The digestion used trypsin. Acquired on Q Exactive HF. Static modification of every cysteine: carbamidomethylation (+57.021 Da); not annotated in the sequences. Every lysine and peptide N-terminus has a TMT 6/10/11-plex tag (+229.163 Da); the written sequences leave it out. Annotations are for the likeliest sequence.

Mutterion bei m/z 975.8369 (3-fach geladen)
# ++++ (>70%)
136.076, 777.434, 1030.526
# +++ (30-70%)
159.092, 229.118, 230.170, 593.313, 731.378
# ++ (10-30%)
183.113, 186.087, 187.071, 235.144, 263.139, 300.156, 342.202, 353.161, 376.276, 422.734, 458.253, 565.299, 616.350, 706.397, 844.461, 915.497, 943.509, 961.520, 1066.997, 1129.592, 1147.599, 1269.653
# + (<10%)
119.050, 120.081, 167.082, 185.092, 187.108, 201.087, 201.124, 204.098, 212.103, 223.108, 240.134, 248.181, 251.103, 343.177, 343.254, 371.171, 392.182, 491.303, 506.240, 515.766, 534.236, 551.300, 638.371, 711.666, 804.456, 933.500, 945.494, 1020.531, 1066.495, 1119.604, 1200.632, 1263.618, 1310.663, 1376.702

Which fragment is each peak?
m/z 204.098: y2 +QG
m/z 804.456: y5 +KGW
m/z 933.500: y6 +E
m/z 1020.531: y7 +S
m/z 1263.618: y9 +DQ
m/z 1376.702: y10 +L
m/z 343.254: b1 +L
m/z 616.350: b4 +SAD
m/z 731.378: b5 +D
m/z 844.461: b6 +I
m/z 915.497: b7 +A
m/z 1030.526: b8 +D
m/z 1129.592: b9 +V
m/z 1200.632: b10 +A
m/z 186.087: y2-H2O
m/z 187.071: y2-NH3
m/z 458.253: y6-H2O++
m/z 1269.653: b11-H2O
m/z 300.156: internal DIA
m/z 136.076: immonium Y
m/z 159.092: immonium W
m/z 230.170: intact tag

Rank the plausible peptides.
1. LSADDIADVASYVLDQSEKGWQG	secure, 99%

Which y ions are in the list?
y2, y5, y6, y7, y9 and y10.

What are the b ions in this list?
b1, b4, b5, b6, b7, b8, b9 and b10.

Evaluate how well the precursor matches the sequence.
The calculated m/z is 975.8343, so the error is +2.7 ppm.

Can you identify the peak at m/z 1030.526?
Assignment for m/z 1030.526: b8, i.e. the first 8 residues (LSADDIAD), charge 1+.